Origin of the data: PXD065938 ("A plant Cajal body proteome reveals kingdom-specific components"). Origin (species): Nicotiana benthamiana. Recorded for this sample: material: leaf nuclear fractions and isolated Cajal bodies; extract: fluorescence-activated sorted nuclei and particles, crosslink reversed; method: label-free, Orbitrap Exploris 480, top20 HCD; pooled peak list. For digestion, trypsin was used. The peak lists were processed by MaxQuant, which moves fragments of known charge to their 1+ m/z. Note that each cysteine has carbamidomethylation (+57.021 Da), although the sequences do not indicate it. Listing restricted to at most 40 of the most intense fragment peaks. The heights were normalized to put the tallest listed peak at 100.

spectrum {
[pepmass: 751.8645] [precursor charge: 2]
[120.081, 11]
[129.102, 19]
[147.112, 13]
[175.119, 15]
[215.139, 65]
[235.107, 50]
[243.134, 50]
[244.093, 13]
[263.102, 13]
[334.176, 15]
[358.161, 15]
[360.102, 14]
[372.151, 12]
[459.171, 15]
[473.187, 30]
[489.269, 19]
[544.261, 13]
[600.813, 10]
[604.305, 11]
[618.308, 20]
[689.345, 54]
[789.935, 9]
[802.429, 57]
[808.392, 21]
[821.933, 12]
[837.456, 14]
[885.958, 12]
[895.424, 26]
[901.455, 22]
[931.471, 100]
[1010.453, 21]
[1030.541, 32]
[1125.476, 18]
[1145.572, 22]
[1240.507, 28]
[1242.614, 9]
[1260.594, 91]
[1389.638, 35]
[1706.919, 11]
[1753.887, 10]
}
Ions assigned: [(129.102, "y1-18"), (147.112, "y1"), (215.139, "a2"), (243.134, "b2"), (244.093, "int EN"), (358.161, "b3"), (360.102, "int EDD"), (459.171, "int EDDV"), (473.187, "b4"), (489.269, "y4"), (618.308, "y5"), (689.345, "y6"), (802.429, "y7"), (931.471, "y8"), (1030.541, "y9"), (1145.572, "y10"), (1260.594, "y11"), (1389.638, "y12")]
Ranked matches:
1) IEDDVELAENEVK [99%]
Modified residues: none
Elemental formula: C63H103N15O27
Precursor mass error: -0.2 ppm
Explained intensity: 65%
Cleavages seen: 10 of 12
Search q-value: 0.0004
Observed mass: 1501.714 Da
Residues whose order the peaks leave open: N10-V12